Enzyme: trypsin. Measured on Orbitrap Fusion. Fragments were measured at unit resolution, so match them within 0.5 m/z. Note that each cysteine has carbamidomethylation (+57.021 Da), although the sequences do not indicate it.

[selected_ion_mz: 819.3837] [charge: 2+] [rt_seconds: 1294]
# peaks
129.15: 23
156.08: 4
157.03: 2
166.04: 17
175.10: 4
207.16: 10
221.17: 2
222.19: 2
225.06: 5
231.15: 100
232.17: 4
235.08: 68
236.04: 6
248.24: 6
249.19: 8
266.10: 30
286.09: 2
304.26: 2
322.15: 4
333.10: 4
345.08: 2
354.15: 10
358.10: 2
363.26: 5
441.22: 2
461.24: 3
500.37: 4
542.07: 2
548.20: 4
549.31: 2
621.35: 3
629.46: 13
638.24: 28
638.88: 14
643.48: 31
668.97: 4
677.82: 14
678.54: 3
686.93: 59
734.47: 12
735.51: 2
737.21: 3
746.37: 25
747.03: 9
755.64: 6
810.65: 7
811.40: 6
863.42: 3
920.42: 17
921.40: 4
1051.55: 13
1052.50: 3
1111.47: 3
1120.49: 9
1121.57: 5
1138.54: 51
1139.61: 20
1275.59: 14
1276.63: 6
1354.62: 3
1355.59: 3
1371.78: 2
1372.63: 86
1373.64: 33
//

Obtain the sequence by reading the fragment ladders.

The 2+ precursor ion, m/z 819.3837, has neutral mass 1636.753 Da.

y ladder as read from the C-terminus, with water plus a proton (19.018) as the base:
y1 175.10: +156.08 = R
y3 333.10: +158.00 = possibly A + S, or G + T
y4 461.24: +128.14 = K/Q
y5 548.20: +86.96 = S
y6 734.47: +186.27 = W
y7 863.42: +128.95 = E
y8 920.42: +57.00 = G
y9 1051.55: +131.13 = M
y10 1138.54: +86.99 = S
y11 1275.59: +137.05 = H
y12 1372.63: +97.04 = P
Spacing between the final y ion and MH+: 265.13 = possibly H + K/Q

The b-ion series, read from the N-terminus, with a start of 1.007 (one proton):
b2 266.10: +265.09 = possibly H + K/Q
b3 363.26: +97.16 = P
b4 500.37: +137.11 = H

These steps get as far as [265.09]PHSMGEWS(K/Q)[158.00]R, leaving the gaps open.

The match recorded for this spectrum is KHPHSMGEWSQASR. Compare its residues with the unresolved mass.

- KH: calculated 265.154, observed 265.09
- AS: calculated 158.069, observed 158.00
The whole peptide comes to 1636.753 Da, against 1636.753 measured.

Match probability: 0.99
Ion assignments:
y1 175.10
y3 333.10
y4 461.24
y5 548.20
y6 734.47
y7 863.42
y8 920.42
y9 1051.55
y10 1138.54
y11 1275.59
y11^2+ 638.24
y12 1372.63
y12^2+ 686.93
b2 266.10
b3 363.26
b4 500.37
y10-H2O 1120.49
y11-H2O^2+ 629.46
y12-H2O 1354.62
y12-NH3 1355.59
y12-H2O^2+ 677.82
y13-H2O^2+ 746.37
b2-H2O 248.24
b2-NH3 249.19
y6 isotope 735.51
y8 isotope 921.40
y9 isotope 1052.50
y10 isotope 1139.61
y11 isotope 1276.63
y12 isotope 1373.64